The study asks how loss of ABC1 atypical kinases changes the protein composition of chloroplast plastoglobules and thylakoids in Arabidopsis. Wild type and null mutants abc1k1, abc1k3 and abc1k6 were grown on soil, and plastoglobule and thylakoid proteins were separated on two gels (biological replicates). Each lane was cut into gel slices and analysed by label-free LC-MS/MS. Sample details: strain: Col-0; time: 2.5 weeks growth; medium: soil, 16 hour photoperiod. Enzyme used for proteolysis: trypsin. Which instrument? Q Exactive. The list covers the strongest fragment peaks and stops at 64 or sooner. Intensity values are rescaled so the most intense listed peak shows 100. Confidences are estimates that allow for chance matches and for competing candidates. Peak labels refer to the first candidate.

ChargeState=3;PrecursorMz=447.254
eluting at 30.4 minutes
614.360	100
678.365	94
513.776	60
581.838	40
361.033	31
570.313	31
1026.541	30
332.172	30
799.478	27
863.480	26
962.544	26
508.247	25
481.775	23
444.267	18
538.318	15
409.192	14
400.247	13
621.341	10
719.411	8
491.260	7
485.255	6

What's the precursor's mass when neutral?
1338.740 Da, calculated as (m/z − 1.00728) × 3.

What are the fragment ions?
  409.192 y3
  508.247 y4
  621.341 y5
  678.365 y6
  863.480 y7
  1026.541 y8
  513.776 y8++
  570.313 y9++
  719.411 b6
  799.478 y7-CH4SO
  962.544 y8-CH4SO
  481.775 y8-CH4SO++
  538.318 y9-CH4SO++

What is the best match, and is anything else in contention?
LSIYK(cam)GIVM(ox)SR (90%)

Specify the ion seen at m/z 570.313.
The signal at m/z 570.313 corresponds to y9++, namely the last 9 residues (IYKGIVMSR), charge 2+.

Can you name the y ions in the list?
y3, y4, y5, y6, y7, y8 and y9.

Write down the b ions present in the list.
b6.

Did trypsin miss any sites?
None present.